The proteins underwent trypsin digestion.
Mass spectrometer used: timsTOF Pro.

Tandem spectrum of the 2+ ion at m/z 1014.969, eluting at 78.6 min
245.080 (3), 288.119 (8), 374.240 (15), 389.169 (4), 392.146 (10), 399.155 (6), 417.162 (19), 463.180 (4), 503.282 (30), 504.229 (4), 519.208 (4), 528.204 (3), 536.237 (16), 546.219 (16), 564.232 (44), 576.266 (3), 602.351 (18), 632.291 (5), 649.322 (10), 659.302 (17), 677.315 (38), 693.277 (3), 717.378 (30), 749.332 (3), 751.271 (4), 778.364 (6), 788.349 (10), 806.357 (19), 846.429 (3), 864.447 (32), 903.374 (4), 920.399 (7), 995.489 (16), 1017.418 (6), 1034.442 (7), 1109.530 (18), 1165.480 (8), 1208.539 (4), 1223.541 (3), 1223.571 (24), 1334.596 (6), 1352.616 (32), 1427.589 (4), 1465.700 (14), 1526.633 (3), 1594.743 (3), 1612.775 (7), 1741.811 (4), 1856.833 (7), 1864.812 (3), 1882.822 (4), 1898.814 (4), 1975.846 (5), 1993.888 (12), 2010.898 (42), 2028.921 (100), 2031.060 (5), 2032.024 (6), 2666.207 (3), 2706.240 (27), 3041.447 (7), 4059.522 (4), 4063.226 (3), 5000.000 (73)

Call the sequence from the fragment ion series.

The precursor at m/z 1014.969, charge 2+, has a neutral mass of 2027.923 Da.

With water plus a proton (19.018) as the starting point, the y ladder from the C-terminus reads:
y ion 374.240: +355.222 = a stretch of undetermined residues
y ion 503.282: +129.042 = E
y ion 602.351: +99.069 = V
y ion 717.378: +115.027 = D
y ion 864.447: +147.069 = F
y ion 995.489: +131.042 = M
y ion 1109.530: +114.041 = N
y ion 1223.571: +114.041 = N
y ion 1352.616: +129.045 = E
y ion 1465.700: +113.084 = L/I
y ion 1612.775: +147.075 = F
y ion 1741.811: +129.036 = E
y ion 1856.833: +115.022 = D
Gap between the last y ion and the whole peptide (MH+): 172.10 = a gap that fits A + T (order open)

The b series goes from the N-terminus, and its starting value is a proton (1.007):
b ion 288.119: +287.112 = a gap that fits T + W (order open)
b ion 417.162: +129.043 = E
b ion 564.232: +147.070 = F
b ion 677.315: +113.083 = L/I
b ion 806.357: +129.042 = E
b ion 920.399: +114.042 = N
b ion 1034.442: +114.043 = N
b ion 1165.480: +131.038 = M
b ion 1427.589: +262.109 = a gap that fits D + F (order open)
b ion 1882.822: +455.233 = a stretch of undetermined residues
MH+ less water exceeds the last b ion by 128.10, corresponding to K

From b 1882.822, y 374.240 and the neutral mass: 227.12 = a gap that fits A + R, or L/I + N, or Q + V (order open)

So far the sequence reads {172.10}DEFLENNMFDVE{227.12}K, with masses in place of the unread parts. L is written for L/I.

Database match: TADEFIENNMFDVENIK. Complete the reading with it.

TA weighs 172.085, for the gap of 172.10.
NI weighs 227.127, for the gap of 227.12.
Calculated mass 2027.915 Da; observed 2027.923 Da.

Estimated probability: 99%
Peaks accounted for: b3 = 288.119, y3 = 374.240, a4 = 389.169, int(DEF) = 392.146, b4-H2O = 399.155, b4 = 417.162, int(ADEF) = 463.180, y4 = 503.282, a5 = 536.237, b5-H2O = 546.219, b5 = 564.232, y5 = 602.351, a6 = 649.322, b6-H2O = 659.302, b6 = 677.315, y6 = 717.378, a7 = 778.364, b7-H2O = 788.349, b7 = 806.357, y7-H2O = 846.429, y7 = 864.447, b8-NH3 = 903.374, b8 = 920.399, y8 = 995.489, b9-NH3 = 1017.418, b9 = 1034.442, y9 = 1109.530, b10 = 1165.480, y10 = 1223.571, y11-H2O = 1334.596, y11 = 1352.616, b12 = 1427.589, y12 = 1465.700, y13 = 1612.775, y14 = 1741.811, y15 = 1856.833, b16-H2O = 1864.812, b16 = 1882.822, parent = 2028.921